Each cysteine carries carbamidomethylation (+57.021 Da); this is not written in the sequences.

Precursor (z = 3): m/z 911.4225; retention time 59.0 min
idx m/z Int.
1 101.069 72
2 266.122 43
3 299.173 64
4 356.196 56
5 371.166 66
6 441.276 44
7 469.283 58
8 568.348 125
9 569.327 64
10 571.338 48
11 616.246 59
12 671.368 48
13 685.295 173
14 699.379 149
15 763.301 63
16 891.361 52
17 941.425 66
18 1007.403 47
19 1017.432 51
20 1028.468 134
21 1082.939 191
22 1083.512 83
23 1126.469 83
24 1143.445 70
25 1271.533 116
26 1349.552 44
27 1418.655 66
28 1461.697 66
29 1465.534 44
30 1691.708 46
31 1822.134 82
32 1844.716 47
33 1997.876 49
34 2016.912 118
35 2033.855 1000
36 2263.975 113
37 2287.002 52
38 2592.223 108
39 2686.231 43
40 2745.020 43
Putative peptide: GIQGIVMPGCAETFQDSQQWQHQS (confidence 90%)
Elemental formula: C116H174N34O39S2 | Theoretical neutral mass: 2731.2119 Da | Backbone bonds with an ion: 10 of 23
Fragment ions: 371.166 is y3, 685.295 is y5, 941.425 is y7, 1028.468 is y8, 1271.533 is y10, 2033.855 is y17, 1017.432 is y17++, 1082.939 is y18++, 2263.975 is y19, 299.173 is b3, 356.196 is b4, 469.283 is b5, 568.348 is b6, 699.379 is b7, 1461.697 is b14, 1126.469 is y9-NH3, 616.246 is int PGCAET

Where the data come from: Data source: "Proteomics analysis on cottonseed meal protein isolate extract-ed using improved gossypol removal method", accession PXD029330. The sample was sourced from Gossypium hirsutum. The study developed an alkaline extraction with an acidified ethanol gossypol-removal step to make a cottonseed meal protein isolate fit for human food. Label-free shotgun proteomics compared the isolate before and after gossypol removal, with three biological replicates each. Digestibility fractions from an in vitro pepsin and trypsin/chymotrypsin assay were also profiled. The digesting enzyme was trypsin. Data acquired on TripleTOF 6600.